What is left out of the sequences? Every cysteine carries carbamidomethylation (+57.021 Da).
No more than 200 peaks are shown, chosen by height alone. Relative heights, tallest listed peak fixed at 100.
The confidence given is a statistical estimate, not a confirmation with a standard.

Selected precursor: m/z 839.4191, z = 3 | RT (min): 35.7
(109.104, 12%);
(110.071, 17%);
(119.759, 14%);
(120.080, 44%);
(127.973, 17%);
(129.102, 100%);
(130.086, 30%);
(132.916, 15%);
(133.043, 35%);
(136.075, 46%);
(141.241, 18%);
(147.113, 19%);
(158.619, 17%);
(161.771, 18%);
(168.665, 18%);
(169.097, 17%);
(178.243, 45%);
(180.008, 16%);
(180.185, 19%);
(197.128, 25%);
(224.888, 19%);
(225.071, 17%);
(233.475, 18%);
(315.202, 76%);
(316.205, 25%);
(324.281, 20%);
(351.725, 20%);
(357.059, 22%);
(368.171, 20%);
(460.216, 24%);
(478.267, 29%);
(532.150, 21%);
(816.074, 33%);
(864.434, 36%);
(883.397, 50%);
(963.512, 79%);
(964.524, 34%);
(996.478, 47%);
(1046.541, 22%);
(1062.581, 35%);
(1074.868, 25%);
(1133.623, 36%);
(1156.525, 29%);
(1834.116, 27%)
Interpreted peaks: imm(F) at 120.080 | y1-H2O at 129.102 | y1-NH3 at 130.086 | imm(C(cam)) at 133.043 | imm(Y) at 136.075 | y1 at 147.113 | int PA at 169.097 | y3 at 315.202 | y3 isotope at 316.205 | y4 at 478.267 | y7 at 864.434 | b8 at 883.397 | y8 at 963.512 | b9 at 996.478 | y9 at 1062.581 | y10 at 1133.623
Peptide call: FGSEKYGNLCVQAVVEKEYPAK
How sure: 90%
PTMs: only the fixed ones; Calculated monoisotopic mass: 2515.2417 Da; Matched intensity: 54%; Precursor neutral mass: 2515.235 Da; Residues the ladder does not order: F1-N8, C10-Q12, E16-E18, P20-A21

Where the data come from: The sample under study is from Prevotella intermedia ATCC 25611 = DSM 20706. Proteins were digested with trypsin. Spectra from Orbitrap Fusion Lumos.